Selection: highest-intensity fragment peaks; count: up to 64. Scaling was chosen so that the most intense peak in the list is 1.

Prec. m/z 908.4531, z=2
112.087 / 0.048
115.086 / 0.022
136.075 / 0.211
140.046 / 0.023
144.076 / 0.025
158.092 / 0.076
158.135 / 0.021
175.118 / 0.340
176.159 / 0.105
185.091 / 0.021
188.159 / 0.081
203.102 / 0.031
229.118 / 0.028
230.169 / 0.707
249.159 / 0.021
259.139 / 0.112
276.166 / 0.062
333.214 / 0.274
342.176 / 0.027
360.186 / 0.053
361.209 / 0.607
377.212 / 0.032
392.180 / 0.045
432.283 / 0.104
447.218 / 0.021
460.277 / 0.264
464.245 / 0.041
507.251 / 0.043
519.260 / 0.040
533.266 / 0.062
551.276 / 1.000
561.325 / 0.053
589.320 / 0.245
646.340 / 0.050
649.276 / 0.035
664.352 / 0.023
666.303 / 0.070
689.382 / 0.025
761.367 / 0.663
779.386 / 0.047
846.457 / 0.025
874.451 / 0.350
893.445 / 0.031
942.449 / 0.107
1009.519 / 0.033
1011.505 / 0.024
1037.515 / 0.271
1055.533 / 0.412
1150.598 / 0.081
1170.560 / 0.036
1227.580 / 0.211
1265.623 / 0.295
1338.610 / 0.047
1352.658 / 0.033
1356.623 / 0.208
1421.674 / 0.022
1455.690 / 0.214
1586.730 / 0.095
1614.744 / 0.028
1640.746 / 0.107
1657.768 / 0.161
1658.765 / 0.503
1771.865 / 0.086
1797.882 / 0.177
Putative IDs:
  [TMT6plex]-MVEGDIYLDSSTTR, 0.99
Formula: C74[13C]4H127N18[15N]O28S; Error: -0.4 ppm; Share of listed intensity explained: 83%; Cleavages seen: 13 of 13; Protein match: Metalloendopeptidase (NEMVEDRAFT_v1g172519, A7SNJ4); Residues the ladder does not order: none
Identified fragments:
112.087 / 0.048 <Imm-R-NH3>
115.086 / 0.022 <?>
136.075 / 0.211 <Imm-Y>
140.046 / 0.023 <?>
144.076 / 0.025 <?>
158.092 / 0.076 <y1-NH3>
158.135 / 0.021 <?>
175.118 / 0.340 <y1>
176.159 / 0.105 <?>
185.091 / 0.021 <int. TT-H2O>
188.159 / 0.081 <?>
203.102 / 0.031 <int. TT>
229.118 / 0.028 <int. VE>
230.169 / 0.707 <whole tag>
249.159 / 0.021 <?>
259.139 / 0.112 <y2-NH3>
276.166 / 0.062 <y2>
333.214 / 0.274 <a1>
342.176 / 0.027 <?>
360.186 / 0.053 <y3-NH3>
361.209 / 0.607 <b1>
377.212 / 0.032 <y3>
392.180 / 0.045 <int. DIY>
432.283 / 0.104 <a2>
447.218 / 0.021 <y4-NH3>
460.277 / 0.264 <b2>
464.245 / 0.041 <y4>
507.251 / 0.043 <?>
519.260 / 0.040 <y9-H2O++>
533.266 / 0.062 <y5-H2O>
551.276 / 1.000 <y5>
561.325 / 0.053 <a3>
589.320 / 0.245 <b3>
646.340 / 0.050 <b4>
649.276 / 0.035 <y6-NH3>
664.352 / 0.023 <?>
666.303 / 0.070 <y6>
689.382 / 0.025 <?>
761.367 / 0.663 <b5>
779.386 / 0.047 <y7>
846.457 / 0.025 <a6>
874.451 / 0.350 <b6>
893.445 / 0.031 <?>
942.449 / 0.107 <y8>
1009.519 / 0.033 <a7>
1011.505 / 0.024 <?>
1037.515 / 0.271 <b7>
1055.533 / 0.412 <y9>
1150.598 / 0.081 <b8>
1170.560 / 0.036 <y10>
1227.580 / 0.211 <y11>
1265.623 / 0.295 <b9>
1338.610 / 0.047 <y12-H2O>
1352.658 / 0.033 <b10>
1356.623 / 0.208 <y12>
1421.674 / 0.022 <b11-H2O>
1455.690 / 0.214 <y13>
1586.730 / 0.095 <?>
1614.744 / 0.028 <?>
1640.746 / 0.107 <?>
1657.768 / 0.161 <?>
1658.765 / 0.503 <?>
1771.865 / 0.086 <?>
1797.882 / 0.177 <?>

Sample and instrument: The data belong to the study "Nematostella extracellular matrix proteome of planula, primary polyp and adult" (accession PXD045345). Species: Nematostella vectensis. Sample details: material: decellularized mesoglea (extracellular matrix). The digest was prepared with trypsin. The instrument was Q Exactive.